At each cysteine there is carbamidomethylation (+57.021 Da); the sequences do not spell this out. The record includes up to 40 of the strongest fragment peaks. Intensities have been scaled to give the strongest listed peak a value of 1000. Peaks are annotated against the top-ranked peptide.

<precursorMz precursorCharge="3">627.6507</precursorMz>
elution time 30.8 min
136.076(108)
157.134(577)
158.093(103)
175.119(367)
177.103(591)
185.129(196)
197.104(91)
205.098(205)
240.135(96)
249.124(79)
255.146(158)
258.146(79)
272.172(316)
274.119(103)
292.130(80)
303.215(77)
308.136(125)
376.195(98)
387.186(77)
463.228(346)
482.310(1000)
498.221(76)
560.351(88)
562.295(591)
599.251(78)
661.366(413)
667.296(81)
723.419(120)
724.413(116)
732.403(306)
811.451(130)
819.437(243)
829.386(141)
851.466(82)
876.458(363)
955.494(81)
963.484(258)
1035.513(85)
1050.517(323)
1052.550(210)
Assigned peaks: {"175.119": "y1", "272.172": "y2", "482.310": "y4", "724.413": "y6", "811.451": "y7", "955.494": "y9", "1052.550": "y10", "185.129": "b2", "158.093": "y1-NH3", "255.146": "y2-NH3", "157.134": "a2", "240.135": "internal EK-H2O", "258.146": "internal EK", "387.186": "internal EEK"}
Potential peptides: {"ALEEKEEPGSSNQPLPR": "99%"}
Mods: none; Molecular formula: C79H129N23O30; Precursor error: +1.4 ppm; Matched intensity: 40%; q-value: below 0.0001; Neutral mass: 1879.930 Da; Stretches of unproven order: A1-L2, E3-E7, G9-S10, N12-Q13, P14-L15

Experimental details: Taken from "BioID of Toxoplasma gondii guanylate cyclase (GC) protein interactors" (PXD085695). Taxonomy: Toxoplasma gondii RH. Conditions of this sample: strain: RH; material: tachyzoites (purified from human foreskin fibroblasts); treatment: biotin 160 µM; time: 18 h; medium: D10 medium on human foreskin fibroblasts; extract: streptavidin pull-down of biotinylated proteins, on-bead trypsin digest. The protease used was trypsin. The measurements were made on Q Exactive.